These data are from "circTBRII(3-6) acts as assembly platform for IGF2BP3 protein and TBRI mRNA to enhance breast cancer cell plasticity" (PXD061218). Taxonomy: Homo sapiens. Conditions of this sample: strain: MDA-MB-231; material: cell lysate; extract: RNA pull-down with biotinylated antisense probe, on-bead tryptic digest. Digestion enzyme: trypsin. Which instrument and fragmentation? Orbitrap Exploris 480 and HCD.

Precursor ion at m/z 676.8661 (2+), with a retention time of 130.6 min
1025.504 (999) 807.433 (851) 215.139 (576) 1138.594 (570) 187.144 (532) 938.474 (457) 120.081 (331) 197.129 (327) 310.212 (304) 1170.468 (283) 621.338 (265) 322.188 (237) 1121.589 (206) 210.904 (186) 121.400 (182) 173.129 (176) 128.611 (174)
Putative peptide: LTLSMSVAVEFR (99%)
Modified residues: none; Precursor mass error: +0.5 ppm; Matched intensity: 82%; Observed mass: 1351.718 Da; Residues the ladder does not order: L1-T2, S6-V7, A8-E10, F11-R12
Interpreted peaks: 120.081 = Imm-F; 187.144 = a2; 197.129 = b2-H2O; 215.139 = b2; 310.212 = b3-H2O; 322.188 = y2; 621.338 = y5; 807.433 = y7; 938.474 = y8; 1025.504 = y9; 1138.594 = y10